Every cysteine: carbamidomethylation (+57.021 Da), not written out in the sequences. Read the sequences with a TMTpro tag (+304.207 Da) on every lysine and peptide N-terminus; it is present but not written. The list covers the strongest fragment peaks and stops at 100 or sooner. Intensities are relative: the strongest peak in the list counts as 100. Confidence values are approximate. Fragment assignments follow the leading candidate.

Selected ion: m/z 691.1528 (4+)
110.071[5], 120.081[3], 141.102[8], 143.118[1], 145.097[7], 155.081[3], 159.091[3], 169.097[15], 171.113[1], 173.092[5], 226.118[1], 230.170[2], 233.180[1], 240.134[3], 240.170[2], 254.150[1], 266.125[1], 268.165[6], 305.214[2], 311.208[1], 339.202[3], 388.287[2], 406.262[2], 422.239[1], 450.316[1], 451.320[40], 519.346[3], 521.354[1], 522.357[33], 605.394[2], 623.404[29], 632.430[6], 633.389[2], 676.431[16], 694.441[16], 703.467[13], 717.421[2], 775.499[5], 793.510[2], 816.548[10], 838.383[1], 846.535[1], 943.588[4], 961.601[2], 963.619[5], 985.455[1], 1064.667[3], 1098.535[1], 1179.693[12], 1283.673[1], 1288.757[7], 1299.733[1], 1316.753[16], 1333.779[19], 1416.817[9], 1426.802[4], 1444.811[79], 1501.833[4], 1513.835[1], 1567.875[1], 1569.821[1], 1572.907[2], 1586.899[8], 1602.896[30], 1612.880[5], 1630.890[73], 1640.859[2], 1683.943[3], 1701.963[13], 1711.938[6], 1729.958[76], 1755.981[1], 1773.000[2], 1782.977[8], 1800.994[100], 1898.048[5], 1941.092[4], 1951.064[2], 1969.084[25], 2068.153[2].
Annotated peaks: 1800.994 = b13, 1444.811 = b10, 1729.958 = b12, 1630.890 = b11, 451.320 = y1, 522.357 = y2, 1602.896 = a11, 623.404 = y3, 1969.084 = b15, 694.441 = y4, 1316.753 = b9, 676.431 = y4-H2O, 169.097 = internal-AP, 703.467 = b4, 1701.963 = a12, 1179.693 = b8, 816.548 = b5, 1416.817 = a10, 1782.977 = b13-H2O, 141.102 = internal-AP-CO, 145.097 = internal-AT-CO, 1288.757 = a9, 268.165 = internal-VAP, 632.430 = b3, 1711.938 = b12-H2O, 110.071 = H immonium, 1898.048 = b14, 775.499 = y5-H2O, 1612.880 = b11-H2O, 963.619 = b6, 173.092 = internal-AT, 1426.802 = b10-H2O, 1941.092 = a15, 943.588 = y7-H2O, 519.346 = b2, 240.134 = internal-APA, 159.091 = W immonium, 1064.667 = b7, 120.081 = F immonium, 155.081 = internal-AT-H2O, 339.202 = internal-VAPA, 793.510 = y5, 305.214 = intact tag, 1773.000 = a13, 605.394 = y3-H2O, 2068.153 = b16, 406.262 = b1, 961.601 = y7, 1951.064 = b15-H2O, 143.118 = internal-VA-CO, 266.125 = internal-HQ, 846.535 = y6-H2O, 171.113 = internal-VA
Likeliest peptide: TLLALFTDHQWVAPAVATAK
Chance of being right: 99%
Other candidates: none found
Modifications: only the fixed ones; Molecular formula: C117[13C]14H207N27[15N]4O33; Monoisotopic mass: 2760.5824 Da; Error: -0.1 ppm; Explained intensity: 92%; Bonds covered: 19 of 19; Protein match: Neuroligin-2 (Nlgn2, Q62888); Measured neutral mass: 2760.582 Da; Order not shown by the fragments: none

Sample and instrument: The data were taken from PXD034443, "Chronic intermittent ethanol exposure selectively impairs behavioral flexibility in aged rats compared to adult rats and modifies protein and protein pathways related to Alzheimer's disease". The sample comes from Rattus norvegicus. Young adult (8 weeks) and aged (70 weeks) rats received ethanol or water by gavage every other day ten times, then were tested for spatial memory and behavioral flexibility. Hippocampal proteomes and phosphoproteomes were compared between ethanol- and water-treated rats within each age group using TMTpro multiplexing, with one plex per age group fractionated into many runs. Recorded for this sample: material: hippocampus; time: aged (70 weeks old at start); tmt mix: ethanol gavage and water gavage rats; fraction: 2. The digest was prepared with trypsin. Instrument for these spectra: Q Exactive HF.